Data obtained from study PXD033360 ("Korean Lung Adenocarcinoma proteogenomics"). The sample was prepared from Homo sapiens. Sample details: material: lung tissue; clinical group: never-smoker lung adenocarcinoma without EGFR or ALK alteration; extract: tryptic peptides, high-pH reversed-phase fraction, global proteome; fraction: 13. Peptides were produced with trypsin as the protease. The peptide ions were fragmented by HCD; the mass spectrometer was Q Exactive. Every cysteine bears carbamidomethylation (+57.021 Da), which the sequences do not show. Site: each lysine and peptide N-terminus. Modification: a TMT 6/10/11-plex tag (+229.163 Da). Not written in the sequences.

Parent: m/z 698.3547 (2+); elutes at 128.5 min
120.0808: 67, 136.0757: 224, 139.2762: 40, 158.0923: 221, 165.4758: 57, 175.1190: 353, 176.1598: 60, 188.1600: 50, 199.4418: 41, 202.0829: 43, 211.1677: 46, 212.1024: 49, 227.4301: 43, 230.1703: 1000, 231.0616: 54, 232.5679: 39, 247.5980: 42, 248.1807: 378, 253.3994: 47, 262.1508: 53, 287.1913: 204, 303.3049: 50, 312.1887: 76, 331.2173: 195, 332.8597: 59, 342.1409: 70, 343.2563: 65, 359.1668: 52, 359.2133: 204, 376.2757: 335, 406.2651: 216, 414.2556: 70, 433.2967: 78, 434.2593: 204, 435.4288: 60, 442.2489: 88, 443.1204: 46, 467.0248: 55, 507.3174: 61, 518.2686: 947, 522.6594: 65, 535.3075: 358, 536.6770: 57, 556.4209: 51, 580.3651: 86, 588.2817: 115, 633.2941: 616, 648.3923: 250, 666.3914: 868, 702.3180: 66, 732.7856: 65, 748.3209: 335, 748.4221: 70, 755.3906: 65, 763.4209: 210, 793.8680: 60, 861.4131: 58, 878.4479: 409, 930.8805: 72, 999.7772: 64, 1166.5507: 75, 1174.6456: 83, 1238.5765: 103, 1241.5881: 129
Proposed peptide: GFTLN[+0.9840]DAANSR
ID confidence: very strong
Not ruled out: n/a
Modifications: deamidation on N5; Mass error: -3.2 ppm; Intensity explained: 55%; Bond coverage: 8 of 10; From protein: Leucine-rich PPR motif-containing protein, mitochondrial (LRPPRC, P42704); Protein's organism: Homo sapiens
Labelled peaks:
120.0808: 67 imm. F, 136.0757: 224 ?, 139.2762: 40 ?, 158.0923: 221 y1-17, 165.4758: 57 ?, 175.1190: 353 y1, 176.1598: 60 ?, 188.1600: 50 ?, 199.4418: 41 ?, 202.0829: 43 int(NS), 211.1677: 46 ?, 212.1024: 49 ?, 227.4301: 43 ?, 230.1703: 1000 whole tag, 231.0616: 54 int(N[+0.9840]D), 232.5679: 39 ?, 247.5980: 42 ?, 248.1807: 378 ?, 253.3994: 47 ?, 262.1508: 53 y2, 287.1913: 204 b1, 303.3049: 50 ?, 312.1887: 76 ?, 331.2173: 195 ?, 332.8597: 59 ?, 342.1409: 70 ?, 343.2563: 65 ?, 359.1668: 52 y3-17, 359.2133: 204 ?, 376.2757: 335 ?, 406.2651: 216 a2, 414.2556: 70 ?, 433.2967: 78 ?, 434.2593: 204 b2, 435.4288: 60 ?, 442.2489: 88 ?, 443.1204: 46 ?, 467.0248: 55 ?, 507.3174: 61 a3, 518.2686: 947 y5, 522.6594: 65 ?, 535.3075: 358 b3, 536.6770: 57 ?, 556.4209: 51 ?, 580.3651: 86 ?, 588.2817: 115 ?, 633.2941: 616 y6, 648.3923: 250 b4, 666.3914: 868 ?, 702.3180: 66 ?, 732.7856: 65 ?, 748.3209: 335 y7, 748.4221: 70 ?, 755.3906: 65 ?, 763.4209: 210 b5, 793.8680: 60 ?, 861.4131: 58 y8, 878.4479: 409 b6, 930.8805: 72 ?, 999.7772: 64 ?, 1166.5507: 75 ?, 1174.6456: 83 ?, 1238.5765: 103 ?, 1241.5881: 129 ?